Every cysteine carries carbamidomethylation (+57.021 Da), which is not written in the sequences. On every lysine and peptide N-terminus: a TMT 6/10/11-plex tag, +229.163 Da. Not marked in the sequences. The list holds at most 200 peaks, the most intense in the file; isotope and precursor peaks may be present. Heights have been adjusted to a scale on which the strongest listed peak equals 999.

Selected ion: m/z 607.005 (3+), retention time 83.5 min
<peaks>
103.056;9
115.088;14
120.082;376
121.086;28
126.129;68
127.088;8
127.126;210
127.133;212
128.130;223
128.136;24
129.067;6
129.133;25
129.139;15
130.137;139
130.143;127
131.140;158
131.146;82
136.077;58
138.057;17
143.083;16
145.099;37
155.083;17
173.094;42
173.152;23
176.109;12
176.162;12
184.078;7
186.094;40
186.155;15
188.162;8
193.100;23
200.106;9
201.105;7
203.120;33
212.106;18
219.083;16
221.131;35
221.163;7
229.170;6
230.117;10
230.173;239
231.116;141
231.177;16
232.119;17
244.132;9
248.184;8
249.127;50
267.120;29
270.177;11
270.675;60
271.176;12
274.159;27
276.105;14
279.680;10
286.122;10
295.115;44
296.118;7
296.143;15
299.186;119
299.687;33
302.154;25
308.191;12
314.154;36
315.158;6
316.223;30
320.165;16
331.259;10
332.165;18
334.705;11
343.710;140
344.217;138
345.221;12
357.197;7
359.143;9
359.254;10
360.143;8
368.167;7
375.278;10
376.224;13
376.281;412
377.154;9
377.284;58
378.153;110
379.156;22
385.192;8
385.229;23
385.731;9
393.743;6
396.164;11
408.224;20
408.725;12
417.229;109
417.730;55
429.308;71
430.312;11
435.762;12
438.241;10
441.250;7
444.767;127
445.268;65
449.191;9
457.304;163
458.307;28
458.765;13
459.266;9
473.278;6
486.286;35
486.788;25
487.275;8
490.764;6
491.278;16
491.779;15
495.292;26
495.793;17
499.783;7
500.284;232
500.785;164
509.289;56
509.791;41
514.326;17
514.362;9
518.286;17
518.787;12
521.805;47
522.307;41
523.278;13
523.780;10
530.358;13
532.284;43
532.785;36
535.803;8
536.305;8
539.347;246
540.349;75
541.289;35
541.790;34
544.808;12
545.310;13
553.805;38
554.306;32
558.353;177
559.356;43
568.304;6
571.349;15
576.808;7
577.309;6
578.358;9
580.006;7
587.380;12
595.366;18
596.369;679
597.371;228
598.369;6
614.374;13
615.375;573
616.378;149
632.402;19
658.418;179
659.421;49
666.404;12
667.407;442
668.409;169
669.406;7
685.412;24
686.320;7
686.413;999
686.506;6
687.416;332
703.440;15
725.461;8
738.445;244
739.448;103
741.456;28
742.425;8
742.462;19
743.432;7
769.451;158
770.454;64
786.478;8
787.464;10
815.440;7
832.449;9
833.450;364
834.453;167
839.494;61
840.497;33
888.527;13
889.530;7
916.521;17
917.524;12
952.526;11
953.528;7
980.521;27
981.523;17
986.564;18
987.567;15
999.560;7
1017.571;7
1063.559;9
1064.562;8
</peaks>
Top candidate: NITGAM[+15.9949]FTAAGYK
Reliability: confident, 99%
Theoretical neutral mass: 1817.9752 Da
Bond coverage: 12 of 12
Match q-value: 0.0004
Interpreted peaks: 115.088 (internal AA-CO), 120.082 (imm. F), 121.086 (imm. F iso1), 126.129 (tag reporter), 127.126 (tag reporter), 127.133 (tag reporter), 128.130 (tag reporter), 128.136 (tag reporter), 129.067 (internal GA), 129.133 (tag reporter), 129.139 (tag reporter), 130.137 (tag reporter), 130.143 (tag reporter), 131.140 (tag reporter), 131.146 (tag reporter), 136.077 (imm. Y), 143.083 (internal AA), 145.099 (internal TA-CO), 155.083 (internal TA-H2O), 173.094 (internal TA), 200.106 (internal AAG), 212.106 (internal TGA-H2O), 219.083 (internal AM[+15.9949]), 221.131 (internal FT-CO), 230.117 (internal TGA), 230.173 (intact tag), 231.116 (internal FT-H2O), 231.177 (intact tag iso1), 232.119 (internal FT-H2O iso1), 244.132 (internal TAA), 249.127 (internal FT), 267.120 (internal M[+15.9949]F-CO), 270.177 (y2++), 276.105 (internal GAM[+15.9949]), 295.115 (internal M[+15.9949]F), 296.118 (internal M[+15.9949]F iso1), 302.154 (internal FTA-H2O), 316.223 (a1+), 320.165 (internal FTA), 344.217 (b1+), 345.221 (b1+ iso1), 359.254 (y1-NH3+), 376.281 (y1+), 377.154 (internal TGAM[+15.9949]), 377.284 (y1+ iso1), 378.153 (internal M[+15.9949]FT-H2O), 379.156 (internal M[+15.9949]FT-H2O iso1), 396.164 (internal M[+15.9949]FT), 429.308 (a2+), 430.312 (a2+ iso1), 457.304 (b2+), 458.307 (b2+ iso1), 530.358 (a3+), 539.347 (y2+), 540.349 (y2+ iso1), 558.353 (b3+), 559.356 (b3+ iso1), 578.358 (y3-H2O+), 587.380 (a4+), 596.369 (y3+), 597.371 (y3+ iso1), 598.369 (y3+ iso2), 615.375 (b4+), 616.378 (b4+ iso1), 658.418 (a5+), 659.421 (a5+ iso1), 667.407 (y4+), 668.409 (y4+ iso1), 686.413 (b5+), 687.416 (b5+ iso1), 738.445 (y5+), 739.448 (y5+ iso1), 769.451 (b6-CH4SO+), 770.454 (b6-CH4SO+ iso1), 815.440 (b6-H2O+), 833.450 (b6+), 834.453 (b6+ iso1), 839.494 (y6+), 840.497 (y6+ iso1), 916.521 (b7-CH4SO+), 917.524 (b7-CH4SO+ iso1), 952.526 (a7+), 953.528 (a7+ iso1), 980.521 (b7+), 981.523 (b7+ iso1), 986.564 (y7+), 987.567 (y7+ iso1), 1017.571 (b8-CH4SO+), 1063.559 (b8-H2O+), 1064.562 (b8-H2O+ iso1)

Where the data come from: Organism(s): Desulfitobacterium hafniense DCB-2. Digestion of the proteins employed trypsin. Mass spectrometer Orbitrap Fusion Lumos, fragmentation HCD.